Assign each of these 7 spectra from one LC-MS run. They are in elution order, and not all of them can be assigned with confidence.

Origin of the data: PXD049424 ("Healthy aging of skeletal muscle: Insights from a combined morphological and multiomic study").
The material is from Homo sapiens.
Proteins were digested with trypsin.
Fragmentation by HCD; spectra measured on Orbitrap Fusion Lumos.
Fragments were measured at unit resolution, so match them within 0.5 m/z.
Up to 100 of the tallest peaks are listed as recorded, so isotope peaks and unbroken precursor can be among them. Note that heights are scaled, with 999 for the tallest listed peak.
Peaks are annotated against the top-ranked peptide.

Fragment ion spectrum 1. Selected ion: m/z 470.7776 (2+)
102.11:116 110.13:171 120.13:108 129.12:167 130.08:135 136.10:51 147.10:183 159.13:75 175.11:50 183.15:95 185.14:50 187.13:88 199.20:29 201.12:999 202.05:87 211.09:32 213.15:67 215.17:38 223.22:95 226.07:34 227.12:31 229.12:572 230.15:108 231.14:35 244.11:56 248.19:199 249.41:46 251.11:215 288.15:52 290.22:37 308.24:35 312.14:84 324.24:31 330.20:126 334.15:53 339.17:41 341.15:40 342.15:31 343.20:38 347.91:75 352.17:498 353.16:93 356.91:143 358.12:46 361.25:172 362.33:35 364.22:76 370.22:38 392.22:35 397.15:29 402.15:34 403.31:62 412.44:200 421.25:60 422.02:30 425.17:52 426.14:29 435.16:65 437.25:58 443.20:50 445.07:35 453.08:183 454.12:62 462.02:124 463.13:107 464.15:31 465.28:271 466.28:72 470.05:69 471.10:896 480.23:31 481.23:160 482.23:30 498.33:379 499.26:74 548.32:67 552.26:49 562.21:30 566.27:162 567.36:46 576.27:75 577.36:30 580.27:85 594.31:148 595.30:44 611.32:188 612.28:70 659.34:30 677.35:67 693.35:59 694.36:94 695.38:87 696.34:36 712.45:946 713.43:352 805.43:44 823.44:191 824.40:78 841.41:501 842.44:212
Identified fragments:
- a2, 201.12
- y6, 712.45
- b2, 229.12
- y7, 841.41
- y4, 498.33
- y6 isotope, 713.43
- y7 isotope, 842.44
- y2, 248.19
- y7-H2O, 823.44
- y5, 611.32
- y1, 147.10
- y3, 361.25
- immonium H, 110.13
- y1-H2O, 129.12
- y6²⁺, 356.91
- b3, 330.20
- parent-H2O²⁺, 462.02
- b5, 580.27
- b3-H2O, 312.14
- y4 isotope, 499.26
- y5 isotope, 612.28
- b6, 693.35
- b4-H2O, 425.17
- b4, 443.20
- y3-H2O, 343.20
- y3 isotope, 362.33
- b2-H2O, 211.09
- b5-H2O, 562.21
First choice: VETLHITK, 0.99
Bonds covered: 7 of 7 | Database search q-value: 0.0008 | Stretches of unproven order: none

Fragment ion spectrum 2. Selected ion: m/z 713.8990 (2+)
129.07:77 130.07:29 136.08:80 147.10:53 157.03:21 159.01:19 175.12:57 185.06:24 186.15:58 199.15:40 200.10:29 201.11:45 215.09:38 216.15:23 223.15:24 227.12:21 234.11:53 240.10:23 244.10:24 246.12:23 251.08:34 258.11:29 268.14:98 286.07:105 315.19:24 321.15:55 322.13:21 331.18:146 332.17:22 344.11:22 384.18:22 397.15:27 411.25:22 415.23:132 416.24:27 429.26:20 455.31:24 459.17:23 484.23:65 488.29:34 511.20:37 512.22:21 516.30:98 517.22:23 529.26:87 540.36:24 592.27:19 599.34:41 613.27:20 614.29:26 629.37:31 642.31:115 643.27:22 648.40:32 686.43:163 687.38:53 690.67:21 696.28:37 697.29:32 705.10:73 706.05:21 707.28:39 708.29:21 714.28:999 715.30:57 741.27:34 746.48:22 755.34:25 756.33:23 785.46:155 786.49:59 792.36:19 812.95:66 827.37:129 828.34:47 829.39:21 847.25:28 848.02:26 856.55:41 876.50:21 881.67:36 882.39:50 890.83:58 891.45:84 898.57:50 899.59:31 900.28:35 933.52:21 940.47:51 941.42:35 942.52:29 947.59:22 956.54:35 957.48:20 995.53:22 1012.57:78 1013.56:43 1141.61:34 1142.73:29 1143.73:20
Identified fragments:
- y7, 686.43
- y8, 785.46
- y3, 331.18
- b4, 415.23
- b6, 642.31
- b3, 286.07
- y5, 516.30
- b3-H2O, 268.14
- b5, 529.26
- y10, 1012.57
- y1-H2O, 129.07
- parent-H2O²⁺, 705.10
- y8 isotope, 786.49
- y1, 147.10
- y7 isotope, 687.38
- y2, 234.11
- y9, 898.57
- y10 isotope, 1013.56
- b2, 215.09
- b5-H2O, 511.20
- b7, 741.27
- y11, 1141.61
- y9 isotope, 899.59
- y6, 629.37
- a3, 258.11
- y11 isotope, 1142.73
- b4-H2O, 397.15
- b4 isotope, 416.24
- a6, 614.29
- y4, 459.17
- y5 isotope, 517.22
- b6 isotope, 643.27
- y10-NH3, 995.53
First choice: [Formyl]-VSAENIVGIGKPSK, 0.80; or VS[Formyl]AENIVGIGKPSK, 0.05
The peaks do not settle the modification site.

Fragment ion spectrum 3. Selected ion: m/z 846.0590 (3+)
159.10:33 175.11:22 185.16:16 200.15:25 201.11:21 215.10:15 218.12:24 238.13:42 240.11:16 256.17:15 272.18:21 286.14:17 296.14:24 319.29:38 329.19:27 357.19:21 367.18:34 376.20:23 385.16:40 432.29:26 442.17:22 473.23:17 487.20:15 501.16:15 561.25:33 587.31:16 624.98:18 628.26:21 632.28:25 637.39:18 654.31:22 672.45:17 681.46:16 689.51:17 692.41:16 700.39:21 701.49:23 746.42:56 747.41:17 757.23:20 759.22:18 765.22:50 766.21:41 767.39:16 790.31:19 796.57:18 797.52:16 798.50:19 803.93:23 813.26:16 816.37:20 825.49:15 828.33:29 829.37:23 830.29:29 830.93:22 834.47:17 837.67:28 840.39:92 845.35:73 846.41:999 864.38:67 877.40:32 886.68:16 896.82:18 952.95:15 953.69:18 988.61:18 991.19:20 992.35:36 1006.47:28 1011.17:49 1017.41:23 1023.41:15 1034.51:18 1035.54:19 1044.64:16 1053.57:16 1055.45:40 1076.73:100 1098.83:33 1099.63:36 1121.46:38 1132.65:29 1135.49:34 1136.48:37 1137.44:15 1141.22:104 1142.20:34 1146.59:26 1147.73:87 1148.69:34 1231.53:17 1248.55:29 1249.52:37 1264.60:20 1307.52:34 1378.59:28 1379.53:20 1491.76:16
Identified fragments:
- y19²⁺, 1141.22
- y18²⁺, 1076.73
- parent-H2O³⁺, 840.39
- y7, 746.42
- y17²⁺, 1011.17
- b2-H2O, 238.13
- b3, 385.16
- y3, 319.29
- b3-H2O, 367.18
- y10, 1135.49
- y5, 561.25
- y8, 877.40
- b13²⁺, 830.29
- y9, 1006.47
- y4, 432.29
- y6, 632.28
- y2-H2O, 200.15
- y2, 218.12
- b11²⁺, 701.49
- y20³⁺, 803.93
- a3, 357.19
- y11, 1264.60
- b6, 759.22
- b16²⁺, 988.61
- y7 isotope, 747.41
- b11-H2O²⁺, 692.41
- b15²⁺, 952.95
- b2, 256.17
First choice: [Formyl]-VKEMNERLEDEEEMNAELTAK, 0.85
Bonds covered: 15 of 20 | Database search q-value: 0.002 | Stretches of unproven order: N5-E6, R7-D10, A20-K21

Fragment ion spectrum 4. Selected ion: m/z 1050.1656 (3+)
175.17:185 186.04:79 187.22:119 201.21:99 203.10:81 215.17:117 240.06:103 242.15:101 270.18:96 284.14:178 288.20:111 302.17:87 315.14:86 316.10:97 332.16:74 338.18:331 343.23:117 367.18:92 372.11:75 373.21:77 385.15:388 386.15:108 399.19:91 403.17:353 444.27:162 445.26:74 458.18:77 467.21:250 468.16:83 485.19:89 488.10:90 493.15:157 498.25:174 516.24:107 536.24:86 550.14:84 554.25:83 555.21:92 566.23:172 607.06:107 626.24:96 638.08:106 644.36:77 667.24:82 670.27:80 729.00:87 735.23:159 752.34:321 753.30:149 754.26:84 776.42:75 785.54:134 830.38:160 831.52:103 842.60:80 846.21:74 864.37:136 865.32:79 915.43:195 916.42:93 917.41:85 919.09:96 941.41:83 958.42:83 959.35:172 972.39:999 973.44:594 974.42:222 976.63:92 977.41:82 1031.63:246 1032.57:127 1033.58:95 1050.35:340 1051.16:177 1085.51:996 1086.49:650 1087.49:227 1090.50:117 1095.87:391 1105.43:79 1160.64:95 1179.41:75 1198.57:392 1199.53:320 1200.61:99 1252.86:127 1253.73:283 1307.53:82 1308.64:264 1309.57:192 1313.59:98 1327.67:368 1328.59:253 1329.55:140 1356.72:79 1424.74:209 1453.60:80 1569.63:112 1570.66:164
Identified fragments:
- y7, 972.39
- y8, 1085.51
- y8 isotope, 1086.49
- y7 isotope, 973.44
- y9, 1198.57
- y18²⁺, 1095.87
- b4-H2O, 385.15
- y10, 1327.67
- b4, 403.17
- y2, 338.18
- y5, 752.34
- y9 isotope, 1199.53
- y10 isotope, 1328.59
- y3, 467.21
- y17²⁺, 1031.63
- y6, 915.43
- y1, 175.17
- b3-H2O, 284.14
- b5-H2O, 498.25
- y4, 566.23
- b8, 959.35
- b7, 830.38
- y5 isotope, 753.30
- y13²⁺, 785.54
- b4-H2O isotope, 386.15
- b5, 516.24
- b7 isotope, 831.52
- b11, 1313.59
- y6 isotope, 916.42
- b3, 302.17
- y3 isotope, 468.16
- b8-H2O, 941.41
- b2, 203.10
- b2-NH3, 186.04
- y6²⁺, 458.18
- b6, 644.36
- y13-H2O²⁺, 776.42
First choice: DSVTLQWEKPEC[Trioxidation]DGGKEILGYWVEYR, 0.85
Bonds covered: 20 of 25 | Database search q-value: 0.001 | Stretches of unproven order: D1-S2, P10-E11, C12-D13, G14-K16

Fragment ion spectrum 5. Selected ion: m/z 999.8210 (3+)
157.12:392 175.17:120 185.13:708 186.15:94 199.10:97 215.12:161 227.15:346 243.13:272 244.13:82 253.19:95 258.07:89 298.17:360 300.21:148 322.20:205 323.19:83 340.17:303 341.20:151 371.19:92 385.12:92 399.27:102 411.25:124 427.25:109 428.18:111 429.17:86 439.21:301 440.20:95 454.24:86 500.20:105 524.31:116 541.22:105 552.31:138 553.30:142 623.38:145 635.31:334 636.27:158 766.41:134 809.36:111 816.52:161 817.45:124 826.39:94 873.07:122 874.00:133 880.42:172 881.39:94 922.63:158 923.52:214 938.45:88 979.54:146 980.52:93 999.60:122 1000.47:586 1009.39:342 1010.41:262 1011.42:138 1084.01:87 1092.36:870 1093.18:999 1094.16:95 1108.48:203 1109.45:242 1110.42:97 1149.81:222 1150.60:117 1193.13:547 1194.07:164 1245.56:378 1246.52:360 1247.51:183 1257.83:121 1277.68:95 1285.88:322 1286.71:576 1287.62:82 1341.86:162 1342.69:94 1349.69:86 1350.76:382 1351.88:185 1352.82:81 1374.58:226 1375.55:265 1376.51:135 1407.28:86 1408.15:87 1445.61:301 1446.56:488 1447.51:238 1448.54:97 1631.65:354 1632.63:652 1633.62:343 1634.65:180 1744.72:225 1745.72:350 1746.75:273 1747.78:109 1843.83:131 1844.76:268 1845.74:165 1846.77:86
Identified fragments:
- y18²⁺, 1092.36
- b2, 185.13
- y20²⁺, 1193.13
- a2 or y1-H2O, 157.12
- y23²⁺, 1350.76
- y10, 1245.56
- b3, 298.17
- y10 isotope, 1246.52
- y13, 1631.65
- y8, 1009.39
- y5, 635.31
- y22²⁺, 1285.88
- y12, 1445.61
- y8 isotope, 1010.41
- y11, 1374.58
- y14, 1744.72
- y19²⁺, 1149.81
- y2, 322.20
- y9, 1108.48
- y7, 880.42
- y13²⁺, 816.52
- y5 isotope, 636.27
- y15²⁺, 922.63
- y10²⁺, 623.38
- y6, 766.41
- y15, 1843.83
- y14²⁺, 873.07
- y21²⁺, 1257.83
- y1, 175.17
- b4, 427.25
- a4, 399.27
- y7 isotope, 881.39
- y24³⁺, 938.45
- y24²⁺, 1407.28
- b13-NH3, 1349.69
First choice: ALLEGESN[Deamidated]PEIVIWAEHVENMPSEFR, 0.40; or ALLEGESNPEIVIWAEHVEN[Deamidated]MPSEFR, 0.25
The peaks do not settle the modification site.

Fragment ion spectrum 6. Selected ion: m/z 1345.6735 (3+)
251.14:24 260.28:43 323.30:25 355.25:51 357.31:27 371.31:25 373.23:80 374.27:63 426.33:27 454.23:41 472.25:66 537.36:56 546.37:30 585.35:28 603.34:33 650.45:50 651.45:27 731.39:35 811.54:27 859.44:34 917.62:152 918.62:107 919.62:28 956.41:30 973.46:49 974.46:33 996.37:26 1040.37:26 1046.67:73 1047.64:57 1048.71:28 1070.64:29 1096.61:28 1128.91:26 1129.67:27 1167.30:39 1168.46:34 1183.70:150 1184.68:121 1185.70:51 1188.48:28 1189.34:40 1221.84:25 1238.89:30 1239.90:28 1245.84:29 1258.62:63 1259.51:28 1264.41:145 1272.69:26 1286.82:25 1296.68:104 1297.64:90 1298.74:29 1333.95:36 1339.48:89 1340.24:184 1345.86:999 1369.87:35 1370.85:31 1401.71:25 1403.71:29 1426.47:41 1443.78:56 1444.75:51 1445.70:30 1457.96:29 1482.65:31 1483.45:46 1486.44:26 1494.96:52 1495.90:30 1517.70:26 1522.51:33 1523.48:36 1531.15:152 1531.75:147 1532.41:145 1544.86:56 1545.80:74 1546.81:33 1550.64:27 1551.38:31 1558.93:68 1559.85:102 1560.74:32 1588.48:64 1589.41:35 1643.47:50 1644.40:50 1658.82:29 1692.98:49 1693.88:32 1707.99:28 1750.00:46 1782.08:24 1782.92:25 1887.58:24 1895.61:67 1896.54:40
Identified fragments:
- y26²⁺, 1531.15
- y8, 917.62
- y10, 1183.70
- y10 isotope, 1184.68
- y8 isotope, 918.62
- b3, 373.23
- y9, 1046.67
- b26²⁺, 1558.93
- b4, 472.25
- y3, 374.27
- b32³⁺, 1258.62
- y9 isotope, 1047.64
- y13, 1544.86
- y4, 537.36
- y12, 1443.78
- b3-H2O, 355.25
- y12 isotope, 1444.75
- y5, 650.45
- b8, 973.46
- y2, 260.28
- b4-H2O, 454.23
- b6, 731.39
- y23²⁺, 1369.87
- b7, 859.44
- b8 isotope, 974.46
- b5, 603.34
- y25²⁺, 1482.65
- y21²⁺, 1238.89
- b9, 1070.64
- b5-H2O, 585.35
- y5 isotope, 651.45
- y3-NH3, 357.31
- y17²⁺, 996.37
- b29³⁺, 1128.91
- b22-H2O²⁺, 1286.82
- b32²⁺, 1887.58
First choice: EDQVMQQNPPKFDKIEDMAMLTFLHEPAVLYNLK at M+2, 0.65; or EDQVMQQN[Deamidated]PPKFDKIEDMAMLTFLHEPAVLYNLK at M+1, 0.30
The extra dalton could be deamidation or an isotope peak.

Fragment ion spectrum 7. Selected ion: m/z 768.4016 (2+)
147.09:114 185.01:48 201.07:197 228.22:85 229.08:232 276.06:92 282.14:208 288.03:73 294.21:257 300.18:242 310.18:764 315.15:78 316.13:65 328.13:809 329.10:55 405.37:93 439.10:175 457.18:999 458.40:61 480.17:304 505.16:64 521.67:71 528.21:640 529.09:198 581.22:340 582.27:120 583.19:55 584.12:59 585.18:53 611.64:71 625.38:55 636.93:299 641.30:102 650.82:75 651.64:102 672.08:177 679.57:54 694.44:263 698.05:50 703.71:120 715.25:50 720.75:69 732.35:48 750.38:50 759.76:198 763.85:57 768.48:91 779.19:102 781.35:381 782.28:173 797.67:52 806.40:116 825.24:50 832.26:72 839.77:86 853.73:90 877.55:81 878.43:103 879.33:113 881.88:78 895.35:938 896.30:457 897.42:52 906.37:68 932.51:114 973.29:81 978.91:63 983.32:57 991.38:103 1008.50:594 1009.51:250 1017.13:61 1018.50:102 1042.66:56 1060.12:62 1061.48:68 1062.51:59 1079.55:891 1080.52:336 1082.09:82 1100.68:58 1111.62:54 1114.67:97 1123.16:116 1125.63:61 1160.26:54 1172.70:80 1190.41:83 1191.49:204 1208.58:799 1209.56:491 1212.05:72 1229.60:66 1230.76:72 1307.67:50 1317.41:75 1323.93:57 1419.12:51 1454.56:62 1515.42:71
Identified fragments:
- b4, 457.18
- y8, 895.35
- y10, 1079.55
- b3, 328.13
- y11, 1208.58
- b3-H2O, 310.18
- b5, 528.21
- y9, 1008.50
- y11 isotope, 1209.56
- y8 isotope, 896.30
- y7, 781.35
- y5, 581.22
- y10 isotope, 1080.52
- y4, 480.17
- y6, 694.44
- y2, 294.21
- y9 isotope, 1009.51
- a3, 300.18
- b2, 229.08
- y11-NH3, 1191.49
- b5 isotope, 529.09
- a2, 201.07
- b4-H2O, 439.10
- y7 isotope, 782.28
- y5 isotope, 582.27
- y1, 147.09
- y9-NH3, 991.38
- y8-NH3, 878.43
- b6, 641.30
- y2-H2O, 276.06
- y10-H2O, 1061.48
- y13²⁺, 698.05
- y12, 1307.67
First choice: [Formyl]-LSVEALNSLTGEFK, 0.90
Bonds covered: 12 of 13 | Stretches of unproven order: G11-E12